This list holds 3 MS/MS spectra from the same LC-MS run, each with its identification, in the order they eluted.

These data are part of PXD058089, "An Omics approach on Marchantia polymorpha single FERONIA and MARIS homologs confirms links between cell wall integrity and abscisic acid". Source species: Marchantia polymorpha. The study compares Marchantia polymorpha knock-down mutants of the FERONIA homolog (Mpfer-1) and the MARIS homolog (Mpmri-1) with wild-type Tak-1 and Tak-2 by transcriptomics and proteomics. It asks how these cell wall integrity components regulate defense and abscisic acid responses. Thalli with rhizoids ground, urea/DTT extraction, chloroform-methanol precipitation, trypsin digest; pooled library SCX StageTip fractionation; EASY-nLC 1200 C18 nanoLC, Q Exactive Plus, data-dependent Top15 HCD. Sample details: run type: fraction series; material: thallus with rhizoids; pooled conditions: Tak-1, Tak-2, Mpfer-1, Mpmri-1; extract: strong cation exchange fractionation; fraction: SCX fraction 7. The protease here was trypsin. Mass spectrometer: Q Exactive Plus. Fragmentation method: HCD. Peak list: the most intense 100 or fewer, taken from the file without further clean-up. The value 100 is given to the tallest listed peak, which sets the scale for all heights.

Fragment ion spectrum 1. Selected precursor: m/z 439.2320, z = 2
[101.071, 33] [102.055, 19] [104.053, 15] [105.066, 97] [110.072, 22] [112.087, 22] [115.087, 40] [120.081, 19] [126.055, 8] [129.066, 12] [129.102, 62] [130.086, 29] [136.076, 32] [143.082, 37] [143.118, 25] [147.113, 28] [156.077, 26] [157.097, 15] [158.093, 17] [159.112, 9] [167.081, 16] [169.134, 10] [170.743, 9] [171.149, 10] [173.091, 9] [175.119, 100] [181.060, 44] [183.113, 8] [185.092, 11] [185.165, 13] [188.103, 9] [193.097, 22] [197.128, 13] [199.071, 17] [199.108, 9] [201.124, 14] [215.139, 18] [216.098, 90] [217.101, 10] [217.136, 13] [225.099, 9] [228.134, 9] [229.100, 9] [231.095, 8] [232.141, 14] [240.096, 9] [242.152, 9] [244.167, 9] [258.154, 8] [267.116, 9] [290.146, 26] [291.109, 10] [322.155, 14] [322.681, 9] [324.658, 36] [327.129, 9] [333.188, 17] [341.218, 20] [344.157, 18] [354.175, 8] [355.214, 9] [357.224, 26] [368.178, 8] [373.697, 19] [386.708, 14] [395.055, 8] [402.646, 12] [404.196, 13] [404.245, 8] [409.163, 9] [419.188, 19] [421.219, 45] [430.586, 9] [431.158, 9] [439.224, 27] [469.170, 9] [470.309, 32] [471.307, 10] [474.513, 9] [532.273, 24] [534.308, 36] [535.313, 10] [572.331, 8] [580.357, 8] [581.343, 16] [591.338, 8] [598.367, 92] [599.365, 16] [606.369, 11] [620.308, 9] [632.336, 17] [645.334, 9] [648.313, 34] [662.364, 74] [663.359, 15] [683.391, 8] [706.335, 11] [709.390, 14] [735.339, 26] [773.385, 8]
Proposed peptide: SQQIVM(+15.99)R
Est. probability: 0.99
Modified residues: oxidation on M6
Elemental formula: C35H64N12O12S
Calculated monoisotopic mass: 876.4487 Da
Cleavages seen: 5 of 6
Ion assignments:
* 175.119 = y1
* 322.155 = y2
* 421.219 = y3
* 534.308 = y4
* 662.364 = y5
* 216.098 = b2
* 344.157 = b3
* 158.093 = y1-NH3
* 258.154 = y2-CH4SO
* 357.224 = y3-CH4SO
* 404.196 = y3-NH3
* 470.309 = y4-CH4SO
* 598.367 = y5-CH4SO
* 645.334 = y5-NH3
* 199.071 = b2-NH3
* 327.129 = b3-NH3
* 188.103 = a2
* 341.218 = int(QIV)
* 101.071 = imm. Q
* 104.053 = imm. M
* 112.087 = imm. R-NH3
* 217.101 = b2+i
* 535.313 = y4+i
* 599.365 = y5-CH4SO+i

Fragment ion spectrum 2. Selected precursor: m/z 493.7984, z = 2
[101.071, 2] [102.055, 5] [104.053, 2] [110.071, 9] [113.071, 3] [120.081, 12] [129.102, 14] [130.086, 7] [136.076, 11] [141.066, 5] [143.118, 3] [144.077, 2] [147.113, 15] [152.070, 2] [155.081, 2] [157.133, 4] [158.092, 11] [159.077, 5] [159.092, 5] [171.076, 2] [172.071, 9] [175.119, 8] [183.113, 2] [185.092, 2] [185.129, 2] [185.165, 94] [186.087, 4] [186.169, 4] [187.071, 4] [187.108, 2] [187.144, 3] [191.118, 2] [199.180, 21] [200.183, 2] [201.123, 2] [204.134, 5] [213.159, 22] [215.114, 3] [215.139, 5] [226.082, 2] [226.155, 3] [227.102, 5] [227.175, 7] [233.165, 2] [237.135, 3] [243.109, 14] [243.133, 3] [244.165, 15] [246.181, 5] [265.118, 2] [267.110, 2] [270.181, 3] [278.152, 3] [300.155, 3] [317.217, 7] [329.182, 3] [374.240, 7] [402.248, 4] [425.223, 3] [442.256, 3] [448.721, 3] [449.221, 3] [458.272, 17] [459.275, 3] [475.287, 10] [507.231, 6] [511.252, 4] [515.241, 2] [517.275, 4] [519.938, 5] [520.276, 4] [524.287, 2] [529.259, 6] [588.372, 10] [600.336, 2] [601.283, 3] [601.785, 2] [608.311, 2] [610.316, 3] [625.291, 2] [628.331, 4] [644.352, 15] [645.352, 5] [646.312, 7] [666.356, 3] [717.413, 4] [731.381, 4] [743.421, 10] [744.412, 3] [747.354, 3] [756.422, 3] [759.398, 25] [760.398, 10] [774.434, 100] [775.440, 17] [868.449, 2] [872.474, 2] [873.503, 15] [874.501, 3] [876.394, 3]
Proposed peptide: LVGELTGAVK
Est. probability: 0.99
Modified residues: none
Elemental formula: C44H79N11O14
Calculated monoisotopic mass: 985.5808 Da
Cleavages seen: 9 of 9
Ion assignments:
* 147.113 = y1
* 246.181 = y2
* 317.217 = y3
* 374.240 = y4
* 475.287 = y5
* 588.372 = y6
* 717.413 = y7
* 774.434 = y8
* 873.503 = y9
* 213.159 = b2
* 270.181 = b3
* 129.102 = y1-H2O
* 130.086 = y1-NH3
* 756.422 = y8-H2O
* 185.165 = a2
* 141.066 = int(TG-H2O)
* 159.077 = int(TG)
* 187.071 = int(GE)
* 187.144 = int(LT-CO)
* 215.139 = int(LT)
* 243.133 = int(EL)
* 300.155 = int(GEL)
* 329.182 = int(TGAV)
* 102.055 = imm. E
* 186.169 = a2+i
* 775.440 = y8+i
* 874.501 = y9+i
Another precursor seems to contribute: NGAVWPSVR/2 at m/z 493.26, with b2 172.071, y1 175.119, b3 243.109, y4 458.272, y5 644.352, y6 743.421

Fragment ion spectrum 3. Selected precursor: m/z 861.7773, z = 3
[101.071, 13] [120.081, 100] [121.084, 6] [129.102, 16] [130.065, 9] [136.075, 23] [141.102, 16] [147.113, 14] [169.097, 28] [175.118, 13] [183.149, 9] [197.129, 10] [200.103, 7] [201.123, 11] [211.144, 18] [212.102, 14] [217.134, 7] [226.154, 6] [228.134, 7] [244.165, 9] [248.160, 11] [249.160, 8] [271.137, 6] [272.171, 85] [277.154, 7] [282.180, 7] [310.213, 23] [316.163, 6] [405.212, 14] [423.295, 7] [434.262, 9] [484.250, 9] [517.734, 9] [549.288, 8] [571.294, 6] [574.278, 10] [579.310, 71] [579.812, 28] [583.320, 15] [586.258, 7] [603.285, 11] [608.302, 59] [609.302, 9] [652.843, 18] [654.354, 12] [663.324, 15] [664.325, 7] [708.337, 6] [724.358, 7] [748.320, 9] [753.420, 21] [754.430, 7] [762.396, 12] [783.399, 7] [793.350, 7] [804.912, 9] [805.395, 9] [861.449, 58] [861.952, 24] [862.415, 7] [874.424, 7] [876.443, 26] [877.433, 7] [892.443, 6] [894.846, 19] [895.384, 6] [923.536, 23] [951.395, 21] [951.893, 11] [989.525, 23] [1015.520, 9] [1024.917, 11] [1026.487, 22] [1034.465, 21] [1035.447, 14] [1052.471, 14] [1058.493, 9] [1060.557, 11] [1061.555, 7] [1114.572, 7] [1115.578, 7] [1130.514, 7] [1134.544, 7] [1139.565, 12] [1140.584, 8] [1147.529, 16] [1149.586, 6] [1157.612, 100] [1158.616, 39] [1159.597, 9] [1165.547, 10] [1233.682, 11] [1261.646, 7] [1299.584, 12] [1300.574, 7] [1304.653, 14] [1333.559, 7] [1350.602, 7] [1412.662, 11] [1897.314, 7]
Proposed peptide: AQAANFPFC(+57.02)TIEPNVGIVAVPDPR
Est. probability: 0.90
Modified residues: carbamidomethylation on C9
Elemental formula: C116H179N31O34S
Calculated monoisotopic mass: 2582.2951 Da
Cleavages seen: 11 of 23
Ion assignments:
* 175.118 = y1
* 272.171 = y2
* 484.250 = y4
* 583.320 = y5
* 654.354 = y6
* 753.420 = y7
* 923.536 = y9
* 1233.682 = y12
* 200.103 = b2
* 271.137 = b3
* 603.285 = b6
* 1350.602 = b12
* 586.258 = b6-NH3
* 1333.559 = b12-NH3
* 101.071 = imm. Q
* 120.081 = imm. F
* 121.084 = imm. F+i
Another precursor seems to contribute: LYQMQETGTLLFPAINVNDSVTK/3 at m/z 861.44, with y1 147.113, y2 248.160, b2 277.154, b3 405.212, y4 434.262, y5 549.288, y6 663.324, y7 762.396, b6 793.350, y8 876.443, y9 989.525, b9 1052.471, y10 1060.557, y11 1157.612, b10 1165.547